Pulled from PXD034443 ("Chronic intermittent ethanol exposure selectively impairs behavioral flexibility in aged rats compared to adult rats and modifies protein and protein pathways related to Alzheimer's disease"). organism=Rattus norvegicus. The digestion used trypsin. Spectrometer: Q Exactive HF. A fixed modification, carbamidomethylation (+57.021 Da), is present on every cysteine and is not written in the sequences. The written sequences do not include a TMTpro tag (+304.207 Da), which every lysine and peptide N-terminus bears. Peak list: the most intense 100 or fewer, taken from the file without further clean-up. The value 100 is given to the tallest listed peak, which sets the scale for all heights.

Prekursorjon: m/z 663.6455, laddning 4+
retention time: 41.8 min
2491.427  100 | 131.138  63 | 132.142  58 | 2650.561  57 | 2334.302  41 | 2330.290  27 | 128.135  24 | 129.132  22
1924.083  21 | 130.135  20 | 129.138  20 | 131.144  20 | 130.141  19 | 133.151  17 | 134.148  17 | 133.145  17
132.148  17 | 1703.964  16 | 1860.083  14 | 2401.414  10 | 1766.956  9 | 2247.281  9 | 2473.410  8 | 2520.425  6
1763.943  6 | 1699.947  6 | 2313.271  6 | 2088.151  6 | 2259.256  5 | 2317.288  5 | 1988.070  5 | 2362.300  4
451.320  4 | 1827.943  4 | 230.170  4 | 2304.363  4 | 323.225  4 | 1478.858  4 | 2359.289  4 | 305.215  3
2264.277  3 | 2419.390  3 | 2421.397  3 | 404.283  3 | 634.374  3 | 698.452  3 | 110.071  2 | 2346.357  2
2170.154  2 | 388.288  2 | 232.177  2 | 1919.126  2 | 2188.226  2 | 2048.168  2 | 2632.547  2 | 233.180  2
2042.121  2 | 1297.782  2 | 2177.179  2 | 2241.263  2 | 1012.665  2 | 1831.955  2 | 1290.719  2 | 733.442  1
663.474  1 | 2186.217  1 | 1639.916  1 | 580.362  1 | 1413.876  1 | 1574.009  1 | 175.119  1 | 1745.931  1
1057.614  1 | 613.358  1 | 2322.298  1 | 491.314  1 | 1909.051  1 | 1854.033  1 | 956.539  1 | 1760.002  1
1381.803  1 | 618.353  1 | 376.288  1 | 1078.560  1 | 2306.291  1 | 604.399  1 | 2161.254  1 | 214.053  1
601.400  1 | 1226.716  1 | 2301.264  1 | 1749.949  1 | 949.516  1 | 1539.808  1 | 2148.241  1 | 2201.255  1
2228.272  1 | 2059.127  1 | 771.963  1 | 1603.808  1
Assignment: VSIESEEKEKEK
Confidence in the match: fairly high
Mods: only the fixed ones; Elemental formula: C92[13C]28H203N19[15N]8O37; Theoretical neutral mass: 2650.5535 Da; Precursor mass error: -0.2 ppm; Intensity explained: 43%; Cleavages seen: 9 of 11; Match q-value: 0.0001; Source protein: Arginyl-tRNA--protein transferase 1 (Ate1, A0A8I6AL43); Position in protein: 149-160; Protein's organism: Rattus norvegicus; Precursor neutral mass: 2650.553 Da; Order taken from the database: S5-E6, K8-E9
Peaks accounted for:
tag reporter 128.135
tag reporter 129.132
tag reporter 129.138
tag reporter 130.135
tag reporter 130.141
tag reporter 131.138
tag reporter 131.144
tag reporter 132.142
tag reporter 132.148
tag reporter 133.145
tag reporter 133.151
tag reporter 134.148
cleaved tag 305.215
a1 376.288
b1 404.283
y1 451.320
b2 491.314
y2 580.362
b3 604.399
b4 733.442
b6 949.516
y3 1012.665
b7 1078.560
y5 1574.009
b9 1639.916
y8 1919.126
y9 2048.168
y10 2161.254
b11 2201.255